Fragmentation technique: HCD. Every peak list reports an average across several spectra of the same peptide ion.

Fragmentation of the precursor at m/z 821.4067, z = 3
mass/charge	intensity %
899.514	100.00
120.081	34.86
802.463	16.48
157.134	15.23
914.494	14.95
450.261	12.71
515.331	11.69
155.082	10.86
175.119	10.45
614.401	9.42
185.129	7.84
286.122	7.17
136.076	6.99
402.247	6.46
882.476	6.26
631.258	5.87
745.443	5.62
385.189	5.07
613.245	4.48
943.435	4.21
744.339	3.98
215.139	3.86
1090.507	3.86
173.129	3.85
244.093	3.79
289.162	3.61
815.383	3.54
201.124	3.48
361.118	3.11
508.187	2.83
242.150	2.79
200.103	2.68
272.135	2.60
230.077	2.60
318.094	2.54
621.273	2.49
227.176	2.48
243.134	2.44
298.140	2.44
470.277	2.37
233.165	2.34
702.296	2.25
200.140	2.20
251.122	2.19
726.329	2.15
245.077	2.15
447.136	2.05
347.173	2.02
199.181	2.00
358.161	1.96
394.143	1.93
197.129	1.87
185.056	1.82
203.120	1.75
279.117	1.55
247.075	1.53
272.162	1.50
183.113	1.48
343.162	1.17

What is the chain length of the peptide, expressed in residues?
22 residues long.

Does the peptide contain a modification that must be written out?
None.

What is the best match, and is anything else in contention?
ALSDDELAQFMDNIPGMVLINR
Confidence: firm, 99%

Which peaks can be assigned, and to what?
175.12 y1 | 289.16 y2 | 402.25 y3 | 515.33 y4 | 614.40 y5 | 745.44 y6 | 802.46 y7 | 899.51 y8 | 450.26 y8^2 | 185.13 b2 | 272.16 b3 | 631.26 b6 | 744.34 b7 | 815.38 b8 | 943.44 b9 | 1090.51 b10 | 272.14 y2-NH3 | 613.25 b6-H2O | 726.33 b7-H2O | 157.13 a2 | 155.08 int. PG | 173.13 int. LS-CO | 183.11 int. LS-H2O | 199.18 int. LI-CO | 200.10 int. AQ | 201.12 int. LS | 215.14 int. EL-CO | 227.18 int. LI | 230.08 int. DN | 243.13 int. EL | 245.08 int. DE | 247.08 int. MD | 251.12 int. FM-CO | 279.12 int. FM | 286.12 int. PGM | 318.09 int. SDD | 343.16 int. DNI | 347.17 int. AQF | 358.16 int. DEL | 361.12 int. MDN | 385.19 int. PGMV | 394.14 int. FMD | 447.14 int. SDDE | 508.19 int. FMDN | 120.08 Imm-F